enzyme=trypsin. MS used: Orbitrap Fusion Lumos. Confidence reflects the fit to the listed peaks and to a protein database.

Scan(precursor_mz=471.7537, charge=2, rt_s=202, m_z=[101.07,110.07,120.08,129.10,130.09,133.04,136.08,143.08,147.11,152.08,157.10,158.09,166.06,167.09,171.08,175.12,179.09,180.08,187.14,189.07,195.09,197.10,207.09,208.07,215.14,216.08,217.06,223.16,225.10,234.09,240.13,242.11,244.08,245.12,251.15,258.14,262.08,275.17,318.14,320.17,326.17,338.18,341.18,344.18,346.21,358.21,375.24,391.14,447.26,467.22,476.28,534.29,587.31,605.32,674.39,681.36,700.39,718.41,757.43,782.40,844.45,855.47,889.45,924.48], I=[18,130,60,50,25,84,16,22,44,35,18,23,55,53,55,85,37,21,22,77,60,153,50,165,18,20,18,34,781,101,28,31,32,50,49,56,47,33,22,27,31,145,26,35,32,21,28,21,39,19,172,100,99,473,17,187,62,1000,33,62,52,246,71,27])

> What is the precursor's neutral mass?
With 1.00728 as the proton mass, (m/z − 1.00728) × 2 = 941.493 Da.

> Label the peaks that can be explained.
718.41 y6 | 225.10 b2 | 605.32 y5 | 855.47 y7 | 681.36 b6 | 476.28 y4 | 197.10 a2 | 338.18 b3 | 110.07 H immonium | 587.31 y5-H2O | 175.12 y1 | 700.39 y6-H2O | 207.09 b2-H2O | 245.12 y2-NH3 | 251.15 internal HL | 344.18 internal LET | 223.16 internal HL-CO | 375.24 y3 | 320.17 b3-H2O | 341.18 b6++ | 158.09 y1-NH3 | 187.14 internal TL-CO | 358.21 y3-NH3 | 467.22 b4 | 215.14 internal TL

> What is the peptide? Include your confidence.
SHLETLSR (confidence 99%)

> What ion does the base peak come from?
m/z 718.41 is due to y6, that is, the last 6 residues (LETLSR), charge 1+.

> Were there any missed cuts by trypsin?
No, none.

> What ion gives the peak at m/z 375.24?
m/z 375.24 is assigned as y3, that is, the last 3 residues (LSR), charge 1+.